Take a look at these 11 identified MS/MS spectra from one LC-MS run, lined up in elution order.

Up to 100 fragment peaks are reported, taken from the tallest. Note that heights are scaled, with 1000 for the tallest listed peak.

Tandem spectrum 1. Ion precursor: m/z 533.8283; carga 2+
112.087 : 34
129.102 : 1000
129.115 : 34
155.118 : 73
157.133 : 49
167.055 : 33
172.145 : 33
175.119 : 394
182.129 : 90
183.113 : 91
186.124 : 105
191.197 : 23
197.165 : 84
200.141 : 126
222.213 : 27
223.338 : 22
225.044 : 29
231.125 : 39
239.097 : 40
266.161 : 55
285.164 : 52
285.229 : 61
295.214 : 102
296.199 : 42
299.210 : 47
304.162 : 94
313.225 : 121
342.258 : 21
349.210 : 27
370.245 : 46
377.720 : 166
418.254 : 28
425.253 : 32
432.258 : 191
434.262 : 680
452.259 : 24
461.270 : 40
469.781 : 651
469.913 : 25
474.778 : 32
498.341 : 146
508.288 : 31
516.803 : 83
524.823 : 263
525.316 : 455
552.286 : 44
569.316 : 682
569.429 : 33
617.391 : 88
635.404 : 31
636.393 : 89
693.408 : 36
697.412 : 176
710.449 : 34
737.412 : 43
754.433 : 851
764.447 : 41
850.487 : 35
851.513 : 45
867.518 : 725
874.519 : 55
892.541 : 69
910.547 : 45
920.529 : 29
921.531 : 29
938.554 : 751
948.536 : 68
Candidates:
#1 KALGKHKER (confidence 99%)
Calculated monoisotopic mass: 1065.6407 Da
Bond coverage: 8 of 8
Source protein: Heterogeneous nuclear ribonucleoprotein F (HNRNPF, P52597)
Taxon: Homo sapiens
Observed mass: 1065.642 Da
Order not fixed by the main ion series: none
Peaks accounted for:
754.433 → y6
938.554 → y8
867.518 → y7
569.316 → y4
434.262 → y7++
469.781 → y8++
525.316 → prec-NH3++
175.119 → y1
524.823 → prec-H2O++
432.258 → y3
697.412 → y5
377.720 → y6++
498.341 → b5
200.141 → b2
313.225 → b3
186.124 → internal-GK
295.214 → b3-H2O
304.162 → y2
183.113 → b2-NH3
182.129 → b2-H2O
617.391 → b6-H2O
892.541 → b8
285.229 → a3
874.519 → b8-H2O
266.161 → internal-KH
285.164 → y4++
299.210 → internal-LGK
370.245 → b4
552.286 → y4-NH3
737.412 → y6-NH3
296.199 → b3-NH3
461.270 → y8-NH3++
850.487 → y7-NH3
112.087 → R-NH3 immonium
129.115 → R immonium
172.145 → a2
425.253 → y7-H2O++
635.404 → b6
921.531 → y8-NH3
349.210 → y5++

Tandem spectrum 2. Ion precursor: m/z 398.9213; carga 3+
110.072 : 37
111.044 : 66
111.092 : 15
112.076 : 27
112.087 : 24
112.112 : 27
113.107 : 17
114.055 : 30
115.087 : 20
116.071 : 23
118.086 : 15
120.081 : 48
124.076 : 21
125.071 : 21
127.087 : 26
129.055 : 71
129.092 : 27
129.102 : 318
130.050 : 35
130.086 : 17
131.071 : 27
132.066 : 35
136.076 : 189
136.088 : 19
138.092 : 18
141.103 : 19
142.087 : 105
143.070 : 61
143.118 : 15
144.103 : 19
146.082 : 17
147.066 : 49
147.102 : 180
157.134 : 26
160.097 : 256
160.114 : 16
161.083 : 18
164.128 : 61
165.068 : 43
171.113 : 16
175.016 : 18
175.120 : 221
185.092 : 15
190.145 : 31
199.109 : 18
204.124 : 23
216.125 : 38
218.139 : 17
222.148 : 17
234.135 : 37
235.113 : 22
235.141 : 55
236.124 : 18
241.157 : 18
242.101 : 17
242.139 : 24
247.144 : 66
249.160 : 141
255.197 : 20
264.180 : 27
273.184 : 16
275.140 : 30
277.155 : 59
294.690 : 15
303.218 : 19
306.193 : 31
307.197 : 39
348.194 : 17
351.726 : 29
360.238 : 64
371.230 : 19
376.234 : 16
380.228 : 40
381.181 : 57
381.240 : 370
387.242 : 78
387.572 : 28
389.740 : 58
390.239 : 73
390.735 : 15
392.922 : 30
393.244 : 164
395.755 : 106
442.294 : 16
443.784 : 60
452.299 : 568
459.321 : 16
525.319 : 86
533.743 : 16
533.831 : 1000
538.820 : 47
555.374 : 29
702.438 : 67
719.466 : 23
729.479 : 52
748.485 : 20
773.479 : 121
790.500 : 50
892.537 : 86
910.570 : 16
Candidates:
#1 KYLAFLRKR (confidence 99%)
Calculated monoisotopic mass: 1193.7397 Da
Bond coverage: 7 of 8
Source protein: Large ribosomal subunit protein uL13 (RPL13A, P40429)
Taxon: Homo sapiens
Observed mass: 1193.742 Da
Order not fixed by the main ion series: F5-L6
Peaks accounted for:
533.831 → y8++
452.299 → y7++
175.120 → y1
136.076 → Y immonium
393.244 → prec-NH3+++
249.160 → internal-YL-CO
773.479 → y6-NH3
395.755 → y6++
892.537 → b7
525.319 → y8-NH3++
387.242 → b3-H2O
702.438 → y5-NH3
360.238 → y5++
443.784 → y7-NH3++
277.155 → internal-YL
790.500 → y6
120.081 → F immonium
392.922 → prec-H2O+++
275.140 → b2-NH3
555.374 → y4-NH3
351.726 → y5-NH3++
112.087 → R-NH3 immonium
719.466 → y5
303.218 → y2
348.194 → internal-YLA
459.321 → y3
442.294 → y3-NH3

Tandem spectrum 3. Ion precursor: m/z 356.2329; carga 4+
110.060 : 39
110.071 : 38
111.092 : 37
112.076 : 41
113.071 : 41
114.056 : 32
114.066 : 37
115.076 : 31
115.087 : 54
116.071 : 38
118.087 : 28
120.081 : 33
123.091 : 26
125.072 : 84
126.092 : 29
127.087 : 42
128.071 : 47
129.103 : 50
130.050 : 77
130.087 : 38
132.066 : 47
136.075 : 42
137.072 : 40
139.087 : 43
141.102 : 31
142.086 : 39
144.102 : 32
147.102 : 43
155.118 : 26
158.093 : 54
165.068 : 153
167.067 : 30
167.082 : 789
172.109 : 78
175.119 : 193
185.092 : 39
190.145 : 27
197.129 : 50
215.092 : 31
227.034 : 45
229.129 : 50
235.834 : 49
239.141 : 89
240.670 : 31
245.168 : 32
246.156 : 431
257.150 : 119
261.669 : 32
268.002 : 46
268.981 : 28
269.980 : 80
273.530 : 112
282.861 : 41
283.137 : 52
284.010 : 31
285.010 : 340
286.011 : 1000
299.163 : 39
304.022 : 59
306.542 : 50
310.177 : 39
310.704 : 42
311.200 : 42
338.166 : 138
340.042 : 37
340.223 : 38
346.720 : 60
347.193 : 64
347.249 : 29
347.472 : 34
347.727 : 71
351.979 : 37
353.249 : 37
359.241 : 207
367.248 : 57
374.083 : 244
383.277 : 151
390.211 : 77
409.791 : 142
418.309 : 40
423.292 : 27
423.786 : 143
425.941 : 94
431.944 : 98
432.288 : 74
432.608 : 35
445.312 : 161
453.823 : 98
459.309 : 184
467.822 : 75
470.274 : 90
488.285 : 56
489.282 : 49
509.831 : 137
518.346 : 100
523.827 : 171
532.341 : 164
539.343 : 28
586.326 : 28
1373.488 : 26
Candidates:
#1 KVRPRLIAELAR (confidence 90%)
Calculated monoisotopic mass: 1420.8991 Da
Bond coverage: 5 of 11
Source protein: Small ribosomal subunit protein mS34 (MRPS34, P82930)
Taxon: Homo sapiens
Observed mass: 1420.902 Da
Order not fixed by the main ion series: V2-A8
Peaks accounted for:
246.156 → y2
359.241 → y3
175.119 → y1
459.309 → b8-NH3++
523.827 → b9-NH3++
532.341 → b9++
383.277 → internal-RLI
423.786 → b7-NH3++
431.944 → y11+++
470.274 → y4-H2O
467.822 → b8++
367.248 → b3-NH3
488.285 → y4
158.093 → y1-NH3
229.129 → y2-NH3
310.704 → b5-NH3++
351.979 → prec-NH3++++
423.292 → b7-H2O++

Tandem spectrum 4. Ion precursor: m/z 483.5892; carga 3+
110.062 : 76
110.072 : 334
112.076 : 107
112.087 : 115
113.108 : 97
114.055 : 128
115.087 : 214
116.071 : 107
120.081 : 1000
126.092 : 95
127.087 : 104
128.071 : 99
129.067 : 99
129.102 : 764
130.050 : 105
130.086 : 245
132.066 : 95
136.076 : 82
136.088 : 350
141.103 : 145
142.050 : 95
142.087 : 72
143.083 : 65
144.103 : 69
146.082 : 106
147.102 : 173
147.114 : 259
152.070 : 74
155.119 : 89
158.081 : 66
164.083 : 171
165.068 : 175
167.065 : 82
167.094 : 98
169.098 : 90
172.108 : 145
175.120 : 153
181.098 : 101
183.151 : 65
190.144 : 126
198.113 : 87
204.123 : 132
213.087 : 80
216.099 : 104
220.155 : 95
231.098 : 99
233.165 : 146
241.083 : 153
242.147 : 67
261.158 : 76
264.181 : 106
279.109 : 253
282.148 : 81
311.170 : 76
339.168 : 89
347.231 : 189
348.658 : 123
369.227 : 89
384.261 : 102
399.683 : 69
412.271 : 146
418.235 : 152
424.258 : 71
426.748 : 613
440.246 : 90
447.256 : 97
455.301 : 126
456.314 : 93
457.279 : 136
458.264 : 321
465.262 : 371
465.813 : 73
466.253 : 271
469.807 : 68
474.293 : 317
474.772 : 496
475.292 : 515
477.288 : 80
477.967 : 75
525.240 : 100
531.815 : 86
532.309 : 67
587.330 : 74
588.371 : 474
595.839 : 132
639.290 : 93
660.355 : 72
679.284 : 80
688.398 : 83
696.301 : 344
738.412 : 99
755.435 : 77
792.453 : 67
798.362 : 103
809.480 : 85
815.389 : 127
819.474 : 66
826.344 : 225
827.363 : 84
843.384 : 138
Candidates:
#1 EEQRNGFIQSLK (confidence 99%)
Calculated monoisotopic mass: 1447.7419 Da
Bond coverage: 8 of 11
Source protein: Immunoglobulin G-binding protein A (spa, P38507)
Taxon: Staphylococcus aureus
Observed mass: 1447.746 Da
Order not fixed by the main ion series: R4-N5, G6-F7, S10-L11
Peaks accounted for:
120.081 → F immonium
129.102 → y1-H2O
475.292 → y4
588.371 → y5
696.301 → b6-H2O
458.264 → y4-NH3
147.114 → y1
130.086 → y1-NH3
347.231 → y3
241.083 → b2-H2O
843.384 → b7-H2O
457.279 → y4-H2O
595.839 → y10++
348.658 → b6-H2O++
112.087 → R-NH3 immonium
525.240 → b4-H2O
231.098 → a2
639.290 → b5-H2O
531.815 → y9++
587.330 → y10-NH3++
660.355 → y11++
792.453 → y7

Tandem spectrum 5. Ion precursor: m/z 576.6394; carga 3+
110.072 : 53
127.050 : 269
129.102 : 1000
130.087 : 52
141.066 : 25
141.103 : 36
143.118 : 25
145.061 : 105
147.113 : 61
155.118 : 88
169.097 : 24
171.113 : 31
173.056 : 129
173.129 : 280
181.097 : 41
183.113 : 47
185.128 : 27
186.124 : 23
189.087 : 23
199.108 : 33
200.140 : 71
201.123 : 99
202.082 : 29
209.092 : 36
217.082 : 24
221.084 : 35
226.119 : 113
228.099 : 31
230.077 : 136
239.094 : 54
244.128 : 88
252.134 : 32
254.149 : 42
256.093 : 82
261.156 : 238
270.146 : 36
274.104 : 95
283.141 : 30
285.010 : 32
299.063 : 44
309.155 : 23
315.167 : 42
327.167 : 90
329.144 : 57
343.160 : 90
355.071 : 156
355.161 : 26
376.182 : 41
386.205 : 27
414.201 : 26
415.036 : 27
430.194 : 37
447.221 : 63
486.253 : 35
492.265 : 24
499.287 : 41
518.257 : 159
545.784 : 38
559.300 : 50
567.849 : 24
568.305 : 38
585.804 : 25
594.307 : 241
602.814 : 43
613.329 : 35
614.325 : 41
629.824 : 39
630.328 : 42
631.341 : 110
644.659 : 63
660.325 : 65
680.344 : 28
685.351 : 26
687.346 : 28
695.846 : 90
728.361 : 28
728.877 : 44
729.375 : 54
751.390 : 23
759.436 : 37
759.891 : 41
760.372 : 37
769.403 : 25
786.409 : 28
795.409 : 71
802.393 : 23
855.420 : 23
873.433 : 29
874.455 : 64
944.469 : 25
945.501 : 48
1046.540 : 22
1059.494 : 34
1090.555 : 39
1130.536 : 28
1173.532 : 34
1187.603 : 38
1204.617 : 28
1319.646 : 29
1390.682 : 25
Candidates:
#1 GTIPTAPPSHTGRHLW (confidence 90%)
Calculated monoisotopic mass: 1726.8903 Da
Bond coverage: 6 of 15
Source protein: G-protein coupled receptor family C group 5 member B (GPRC5B, Q9NZH0)
Taxon: Homo sapiens
Observed mass: 1726.896 Da
Order not fixed by the main ion series: G1-I3, P8-H10, T11-W16
Peaks accounted for:
594.307 → y10++
729.375 → y13++ iso1
110.072 → H immonium
728.877 → y13++
630.328 → y11++ iso1
254.149 → b3-H2O
1090.555 → y9
629.824 → y11++
545.784 → y9++
1187.603 → y10
486.253 → y13+++
680.344 → y12++
141.066 → b2-H2O
769.403 → y6
751.390 → y6-H2O

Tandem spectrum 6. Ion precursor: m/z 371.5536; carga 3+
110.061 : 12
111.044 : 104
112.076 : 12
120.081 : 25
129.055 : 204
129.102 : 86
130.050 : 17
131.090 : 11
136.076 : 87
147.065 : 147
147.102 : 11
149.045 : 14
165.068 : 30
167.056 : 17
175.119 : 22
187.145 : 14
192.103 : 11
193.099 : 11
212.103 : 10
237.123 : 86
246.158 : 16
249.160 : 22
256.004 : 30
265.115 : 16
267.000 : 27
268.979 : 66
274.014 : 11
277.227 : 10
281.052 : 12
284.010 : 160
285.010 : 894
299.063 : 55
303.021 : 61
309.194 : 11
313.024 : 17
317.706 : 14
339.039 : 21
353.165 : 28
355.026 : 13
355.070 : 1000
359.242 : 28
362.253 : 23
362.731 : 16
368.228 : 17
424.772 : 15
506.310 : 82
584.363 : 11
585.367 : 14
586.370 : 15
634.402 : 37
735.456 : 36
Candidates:
#1 TYLTKFIAR (confidence 90%)
Calculated monoisotopic mass: 1111.6390 Da
Bond coverage: 7 of 8
Source protein: Pre-mRNA-splicing factor SYF1 (XAB2, Q9HCS7)
Taxon: Homo sapiens
Observed mass: 1111.639 Da
Order not fixed by the main ion series: T1-Y2
Peaks accounted for:
136.076 → Y immonium
237.123 → a2
506.310 → y4
634.402 → y5
735.456 → y6
359.242 → y3
120.081 → F immonium
175.119 → y1
368.228 → y6++
246.158 → y2
265.115 → b2
424.772 → y7++
317.706 → y5++
309.194 → y5-NH3++

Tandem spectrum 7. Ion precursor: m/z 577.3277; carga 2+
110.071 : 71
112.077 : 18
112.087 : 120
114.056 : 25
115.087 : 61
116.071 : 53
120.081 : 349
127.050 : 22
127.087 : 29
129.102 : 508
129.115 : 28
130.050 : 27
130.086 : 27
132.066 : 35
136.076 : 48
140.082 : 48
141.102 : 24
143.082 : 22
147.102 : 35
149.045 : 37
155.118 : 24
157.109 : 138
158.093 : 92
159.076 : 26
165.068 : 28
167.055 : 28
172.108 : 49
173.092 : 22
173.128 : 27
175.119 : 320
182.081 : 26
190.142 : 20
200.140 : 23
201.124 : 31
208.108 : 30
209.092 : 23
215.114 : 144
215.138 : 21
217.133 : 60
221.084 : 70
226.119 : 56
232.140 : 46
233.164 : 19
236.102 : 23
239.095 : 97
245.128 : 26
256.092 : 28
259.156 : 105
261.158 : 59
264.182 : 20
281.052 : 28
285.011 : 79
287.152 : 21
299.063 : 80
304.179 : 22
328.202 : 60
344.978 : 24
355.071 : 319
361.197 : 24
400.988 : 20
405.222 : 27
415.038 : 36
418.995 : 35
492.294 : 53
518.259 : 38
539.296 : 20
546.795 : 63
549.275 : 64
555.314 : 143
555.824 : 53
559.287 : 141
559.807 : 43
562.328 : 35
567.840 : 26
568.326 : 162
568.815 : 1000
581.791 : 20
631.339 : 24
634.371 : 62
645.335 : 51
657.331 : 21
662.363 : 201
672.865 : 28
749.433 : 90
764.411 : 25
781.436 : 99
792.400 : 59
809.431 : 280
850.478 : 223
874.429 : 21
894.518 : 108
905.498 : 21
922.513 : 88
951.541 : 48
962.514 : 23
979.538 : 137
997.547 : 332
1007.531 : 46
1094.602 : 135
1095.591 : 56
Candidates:
#1 RFTGSIFIGR (confidence 99%)
Calculated monoisotopic mass: 1152.6404 Da
Bond coverage: 8 of 9
Source protein: 5'-3' exoribonuclease 1 (XRN1, Q8IZH2)
Taxon: Homo sapiens
Observed mass: 1152.641 Da
Order not fixed by the main ion series: G4-S5
Peaks accounted for:
568.815 → prec-NH3++
120.081 → F immonium
997.547 → y9
175.119 → y1
809.431 → b7
850.478 → y8
662.363 → b6
568.326 → prec-H2O++
215.114 → y2-NH3
157.109 → y1-H2O
979.538 → b9
112.087 → R-NH3 immonium
894.518 → a8
781.436 → a7
158.093 → y1-NH3
749.433 → y7
922.513 → b8
549.275 → b5
634.371 → a6
328.202 → y3-NH3
792.400 → b7-NH3
261.158 → internal-IF
492.294 → y4
645.335 → b6-NH3
951.541 → a9
232.140 → y2
201.124 → internal-SI
129.115 → a1
173.128 → internal-SI-CO
405.222 → b3
159.076 → internal-TG
962.514 → b9-NH3
304.179 → b2
287.152 → b2-NH3
905.498 → b8-NH3
233.164 → internal-IF-CO

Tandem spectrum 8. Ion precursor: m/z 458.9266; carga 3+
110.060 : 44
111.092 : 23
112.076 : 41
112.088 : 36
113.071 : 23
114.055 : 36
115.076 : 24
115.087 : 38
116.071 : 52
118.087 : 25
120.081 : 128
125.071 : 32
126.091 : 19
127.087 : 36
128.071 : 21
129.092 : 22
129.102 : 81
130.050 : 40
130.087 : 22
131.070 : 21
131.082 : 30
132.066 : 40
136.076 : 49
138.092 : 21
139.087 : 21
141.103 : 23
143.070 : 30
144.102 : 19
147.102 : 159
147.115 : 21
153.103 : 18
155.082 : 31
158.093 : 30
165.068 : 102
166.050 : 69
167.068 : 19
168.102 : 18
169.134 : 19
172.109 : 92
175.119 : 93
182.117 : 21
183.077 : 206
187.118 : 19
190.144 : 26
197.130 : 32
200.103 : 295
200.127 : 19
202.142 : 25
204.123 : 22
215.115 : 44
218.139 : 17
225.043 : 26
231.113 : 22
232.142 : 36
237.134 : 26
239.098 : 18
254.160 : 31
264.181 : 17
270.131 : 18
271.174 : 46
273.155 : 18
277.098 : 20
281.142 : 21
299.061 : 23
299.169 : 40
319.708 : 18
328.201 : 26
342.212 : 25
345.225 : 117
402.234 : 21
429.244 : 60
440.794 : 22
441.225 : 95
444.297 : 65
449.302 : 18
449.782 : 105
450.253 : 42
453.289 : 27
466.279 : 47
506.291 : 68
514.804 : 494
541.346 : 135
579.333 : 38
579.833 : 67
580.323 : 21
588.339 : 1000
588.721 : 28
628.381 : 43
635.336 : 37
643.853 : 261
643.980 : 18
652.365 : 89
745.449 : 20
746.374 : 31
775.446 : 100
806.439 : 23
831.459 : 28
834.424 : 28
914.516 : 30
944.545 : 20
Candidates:
#1 AQFPRFSPVLGR (confidence 99%)
Calculated monoisotopic mass: 1373.7568 Da
Bond coverage: 11 of 11
Source protein: Aladin (AAAS, Q9NRG9)
Taxon: Homo sapiens
Observed mass: 1373.758 Da
Order not fixed by the main ion series: none
Peaks accounted for:
588.339 → y10++
514.804 → y9++
200.103 → b2
643.853 → y11-NH3++
183.077 → b2-NH3
541.346 → y5
120.081 → F immonium
345.225 → y3
775.446 → y7
175.119 → y1
172.109 → a2
652.365 → y11++
506.291 → y9-NH3++
444.297 → y4
466.279 → y8++
271.174 → y5++
215.115 → y2-NH3
628.381 → y6
579.333 → y10-H2O++
112.088 → R-NH3 immonium
232.142 → y2
197.130 → internal-PV
254.160 → internal-PR
158.093 → y1-NH3
914.516 → y8-NH3
834.424 → b7
328.201 → y3-NH3
169.134 → internal-PV-CO

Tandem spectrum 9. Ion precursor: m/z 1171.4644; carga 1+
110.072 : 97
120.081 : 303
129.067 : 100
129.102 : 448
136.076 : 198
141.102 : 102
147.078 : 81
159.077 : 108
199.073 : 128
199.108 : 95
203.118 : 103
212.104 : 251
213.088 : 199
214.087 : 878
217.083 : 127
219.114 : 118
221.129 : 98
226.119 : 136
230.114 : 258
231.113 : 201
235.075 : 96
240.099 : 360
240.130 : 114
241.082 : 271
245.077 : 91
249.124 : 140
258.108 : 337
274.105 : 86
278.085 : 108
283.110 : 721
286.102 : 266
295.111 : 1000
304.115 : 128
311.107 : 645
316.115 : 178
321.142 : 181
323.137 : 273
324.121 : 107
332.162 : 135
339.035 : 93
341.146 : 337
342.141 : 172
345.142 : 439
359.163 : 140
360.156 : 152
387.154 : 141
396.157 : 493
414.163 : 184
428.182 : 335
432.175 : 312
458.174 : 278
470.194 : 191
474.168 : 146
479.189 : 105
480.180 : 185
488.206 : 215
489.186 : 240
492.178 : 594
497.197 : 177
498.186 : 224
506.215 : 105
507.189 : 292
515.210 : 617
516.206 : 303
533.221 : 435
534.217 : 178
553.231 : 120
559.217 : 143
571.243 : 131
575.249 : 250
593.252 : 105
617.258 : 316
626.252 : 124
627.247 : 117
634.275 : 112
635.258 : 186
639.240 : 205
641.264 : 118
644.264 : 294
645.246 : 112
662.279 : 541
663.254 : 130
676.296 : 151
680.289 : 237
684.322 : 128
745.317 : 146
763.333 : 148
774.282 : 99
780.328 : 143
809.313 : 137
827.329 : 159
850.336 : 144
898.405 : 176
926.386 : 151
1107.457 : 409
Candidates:
#1 SSEQTFM[Oxidation]YY (confidence 98%)
Calculated monoisotopic mass: 1170.4539 Da
Bond coverage: 5 of 8
Source protein: Ornithine decarboxylase (ODC1, P11926)
Taxon: Homo sapiens
Observed mass: 1170.457 Da
Order not fixed by the main ion series: S1-E3
Peaks accounted for:
515.210 → b5-H2O
492.178 → y3
662.279 → b6-H2O
396.157 → internal-TFM[Oxidation]
345.142 → y2
533.221 → b5
428.182 → y3-CH4SO
432.175 → b4
120.081 → F immonium
458.174 → internal-FM[Oxidation]Y
575.249 → y4-CH4SO
680.289 → b6
639.240 → y4
136.076 → Y immonium
414.163 → b4-H2O
827.329 → b7
926.386 → b8-CH4SO
676.296 → y5-CH4SO
474.168 → y3-H2O
850.336 → y6-H2O
809.313 → b7-H2O
663.254 → b6-NH3
304.115 → b3
147.078 → a2

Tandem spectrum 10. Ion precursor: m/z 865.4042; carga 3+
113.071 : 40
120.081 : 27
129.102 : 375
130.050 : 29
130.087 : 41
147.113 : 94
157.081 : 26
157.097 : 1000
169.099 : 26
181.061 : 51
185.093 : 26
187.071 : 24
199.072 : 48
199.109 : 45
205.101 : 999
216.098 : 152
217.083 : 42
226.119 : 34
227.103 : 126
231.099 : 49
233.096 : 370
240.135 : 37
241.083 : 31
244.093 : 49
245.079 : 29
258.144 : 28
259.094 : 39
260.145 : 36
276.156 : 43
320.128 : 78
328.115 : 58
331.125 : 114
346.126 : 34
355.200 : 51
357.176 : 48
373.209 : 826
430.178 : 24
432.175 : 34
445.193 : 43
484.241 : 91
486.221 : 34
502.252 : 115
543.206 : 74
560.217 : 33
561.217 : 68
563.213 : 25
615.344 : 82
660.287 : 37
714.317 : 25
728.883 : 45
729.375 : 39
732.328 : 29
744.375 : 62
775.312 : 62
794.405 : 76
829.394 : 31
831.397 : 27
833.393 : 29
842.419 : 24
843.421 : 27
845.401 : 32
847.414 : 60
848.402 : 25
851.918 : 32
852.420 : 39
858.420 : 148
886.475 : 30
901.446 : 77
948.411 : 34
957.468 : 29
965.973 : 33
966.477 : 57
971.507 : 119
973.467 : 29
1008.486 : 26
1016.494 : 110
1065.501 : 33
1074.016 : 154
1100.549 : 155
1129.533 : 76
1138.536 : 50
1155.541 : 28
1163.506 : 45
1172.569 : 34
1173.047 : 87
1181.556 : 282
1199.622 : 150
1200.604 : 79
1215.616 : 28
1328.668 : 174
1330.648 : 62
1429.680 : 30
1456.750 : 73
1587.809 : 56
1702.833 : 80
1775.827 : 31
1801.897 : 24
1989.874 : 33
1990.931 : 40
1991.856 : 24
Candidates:
#1 TMSQDTEVDMKEVELNELEPEK (confidence 99%)
Calculated monoisotopic mass: 2593.1775 Da
Bond coverage: 20 of 21
Source protein: Amino acid transporter heavy chain SLC3A2 (SLC3A2, P08195)
Taxon: Homo sapiens
Observed mass: 2593.191 Da
Order not fixed by the main ion series: T1-M2
Peaks accounted for:
205.101 → a2
373.209 → y3
129.102 → y1-H2O
233.096 → b2
1181.556 → y20++
1328.668 → y11
1100.549 → y9
1074.016 → y18++
216.098 → internal-SQ
1199.622 → y10
858.420 → y7
227.103 → internal-EP
971.507 → y8
502.252 → y4
331.125 → internal-SQD
1016.494 → y17++
147.113 → y1
484.241 → y4-H2O
1173.047 → y20-NH3++
615.344 → y5
1702.833 → y14
320.128 → b3
901.446 → y15++
1129.533 → y19-NH3++
794.405 → y13++
1456.750 → y12
744.375 → y6
328.115 → internal-DTE-H2O
966.477 → y16++ iso1
1587.809 → y13
355.200 → y3-H2O
231.099 → internal-TE
244.093 → internal-QD
199.072 → internal-DT-H2O
357.176 → internal-ELN
728.883 → y12++
199.109 → internal-EP-CO
445.193 → internal-DTEV
276.156 → y2
217.083 → internal-DT
130.087 → y1-NH3
852.420 → y14++ iso1
260.145 → internal-MK
486.221 → internal-ELNE
432.175 → internal-SQDT
346.126 → internal-DTE
1065.501 → y18-NH3++
965.973 → y16++
851.918 → y14++
957.468 → y16-NH3++
258.144 → y2-H2O
563.213 → b5
1801.897 → y15
430.178 → b4-H2O

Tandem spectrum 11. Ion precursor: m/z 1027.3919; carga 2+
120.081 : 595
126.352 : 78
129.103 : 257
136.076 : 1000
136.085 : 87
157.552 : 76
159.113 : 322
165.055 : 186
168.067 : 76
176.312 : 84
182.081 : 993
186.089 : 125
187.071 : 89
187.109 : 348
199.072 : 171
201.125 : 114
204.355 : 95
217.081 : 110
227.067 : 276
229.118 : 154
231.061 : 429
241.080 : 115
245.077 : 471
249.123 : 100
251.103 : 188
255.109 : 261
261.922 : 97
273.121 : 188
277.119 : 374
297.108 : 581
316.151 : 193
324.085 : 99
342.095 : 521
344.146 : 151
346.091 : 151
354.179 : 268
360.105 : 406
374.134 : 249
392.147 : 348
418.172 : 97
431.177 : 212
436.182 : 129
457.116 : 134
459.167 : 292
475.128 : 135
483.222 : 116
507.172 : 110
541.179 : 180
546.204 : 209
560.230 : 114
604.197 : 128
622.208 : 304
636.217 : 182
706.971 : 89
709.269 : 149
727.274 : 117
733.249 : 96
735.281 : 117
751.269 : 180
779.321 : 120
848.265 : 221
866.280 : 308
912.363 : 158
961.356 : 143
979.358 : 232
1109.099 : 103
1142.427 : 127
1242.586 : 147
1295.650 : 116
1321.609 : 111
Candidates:
#1 EDFEDDDLYGQSVEDDY (confidence 99%)
Calculated monoisotopic mass: 2052.7596 Da
Bond coverage: 10 of 16
Source protein: HBS1-like protein (HBS1L, Q9Y450)
Taxon: Homo sapiens
Observed mass: 2052.769 Da
Order not fixed by the main ion series: E1-D2, E4-D5, G10-Q11, S12-V13, E14-D15
Peaks accounted for:
136.076 → Y immonium
182.081 → y1
120.081 → F immonium
297.108 → y2
342.095 → internal-EDD-H2O
245.077 → b2
231.061 → internal-DD
360.105 → internal-EDD
277.119 → internal-FE
392.147 → b3
187.109 → internal-SV
159.113 → internal-SV-CO
866.280 → b7
227.067 → b2-H2O
255.109 → internal-GQS-H2O
374.134 → b3-H2O
979.358 → b8
848.265 → b7-H2O
431.177 → internal-SVED
316.151 → internal-SVE
273.121 → internal-GQS
636.217 → b5
541.179 → y4
912.363 → y8
229.118 → internal-DL
344.146 → internal-DDL
346.091 → internal-DDD
709.269 → y6-H2O
961.356 → b8-H2O
436.182 → internal-YGQS
1142.427 → b9
186.089 → internal-GQ
727.274 → y6
201.125 → internal-DL-CO
507.172 → internal-DFED
217.081 → a2
249.123 → internal-FE-CO

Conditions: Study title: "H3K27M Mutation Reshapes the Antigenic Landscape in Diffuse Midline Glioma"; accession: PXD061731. Sample: Homo sapiens. Experimental condition: strain: BT245; material: cells; genotype: H3K27M mutant (parental); health: diffuse midline glioma, H3K27-altered; treatment: untreated; medium: tumour stem medium; extract: HLA class I immunoprecipitation (W6/32). Protease digestion: not performed. Acquisition: HCD on Orbitrap Exploris 480.